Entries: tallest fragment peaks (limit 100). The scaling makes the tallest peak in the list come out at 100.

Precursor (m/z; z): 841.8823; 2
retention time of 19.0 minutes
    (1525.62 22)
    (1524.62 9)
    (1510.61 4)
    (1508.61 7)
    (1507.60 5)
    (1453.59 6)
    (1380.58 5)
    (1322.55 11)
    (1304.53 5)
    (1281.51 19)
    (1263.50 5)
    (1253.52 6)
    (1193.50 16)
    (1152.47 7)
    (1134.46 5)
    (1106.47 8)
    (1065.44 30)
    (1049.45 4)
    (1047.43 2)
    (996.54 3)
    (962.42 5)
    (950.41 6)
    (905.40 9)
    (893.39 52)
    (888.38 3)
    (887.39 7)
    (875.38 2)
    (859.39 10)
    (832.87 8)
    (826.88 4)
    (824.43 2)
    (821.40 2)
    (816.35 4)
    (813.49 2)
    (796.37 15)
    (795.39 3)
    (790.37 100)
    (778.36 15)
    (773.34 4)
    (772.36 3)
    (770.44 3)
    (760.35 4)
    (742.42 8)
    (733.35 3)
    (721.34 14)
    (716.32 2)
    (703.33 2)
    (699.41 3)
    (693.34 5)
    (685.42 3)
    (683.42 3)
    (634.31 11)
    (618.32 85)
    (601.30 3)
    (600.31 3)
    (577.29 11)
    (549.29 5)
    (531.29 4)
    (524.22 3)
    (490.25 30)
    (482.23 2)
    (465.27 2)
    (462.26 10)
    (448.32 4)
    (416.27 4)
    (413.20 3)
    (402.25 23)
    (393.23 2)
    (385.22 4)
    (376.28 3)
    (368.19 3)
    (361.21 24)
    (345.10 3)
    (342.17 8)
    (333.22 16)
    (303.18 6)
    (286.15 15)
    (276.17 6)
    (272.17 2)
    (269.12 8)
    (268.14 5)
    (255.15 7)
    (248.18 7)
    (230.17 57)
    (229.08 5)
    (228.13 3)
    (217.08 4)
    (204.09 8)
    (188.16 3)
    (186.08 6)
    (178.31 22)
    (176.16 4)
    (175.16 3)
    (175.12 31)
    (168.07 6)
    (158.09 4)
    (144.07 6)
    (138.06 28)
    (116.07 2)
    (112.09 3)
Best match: [+229.1629]-MESGSGN[+0.9840]GDSEVQR
Certainty: 99%
Other possibilities: n/a
Elemental formula: C62[13C]4H108N19[15N]O29S
Calculated monoisotopic mass: 1681.7416 Da
Share of listed intensity explained: 72%
Order not fixed by the main ion series: none
Annotation: 112.09 immonium R-NH3; 158.09 y1-NH3; 175.12 y1; 217.08 internal ES; 228.13 internal VQ; 230.17 tag ion; 286.15 y2-NH3; 303.18 y2; 333.22 a1; 345.10 internal GN[+0.9840]GD; 361.21 b1; 385.22 y3-NH3; 402.25 y3; 462.26 a2; 490.25 b2; 531.29 y4; 549.29 a3; 577.29 b3; 600.31 y5-H2O; 601.30 y5-NH3; 618.32 y5; 634.31 b4; 693.34 a5; 703.33 b5-H2O; 716.32 y6-NH3; 721.34 b5; 733.35 y6; 760.35 b6-H2O; 772.36 y7-H2O; 773.34 y7-NH3; 778.36 b6; 790.37 y7; 832.87 precursor-H2O++; 875.38 b7-H2O; 887.39 y8-H2O; 888.38 y8-NH3; 893.39 b7; 905.40 y8; 950.41 b8; 962.42 y9; 1047.43 b9-H2O; 1049.45 y10; 1065.44 b9; 1106.47 y11; 1134.46 b10-H2O; 1152.47 b10; 1193.50 y12; 1253.52 a11; 1263.50 b11-H2O; 1281.51 b11; 1304.53 y13-H2O; 1322.55 y13; 1380.58 b12

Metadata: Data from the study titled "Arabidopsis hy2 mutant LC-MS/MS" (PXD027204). The sample was obtained from Arabidopsis thaliana. Sample details: strain: Col-4; material: seedlings; genotype: wild type; medium: half-strength Murashige and Skoog, 1% sucrose, agar; fraction: 5. The protease here was trypsin. Setup: Orbitrap Fusion Lumos, HCD.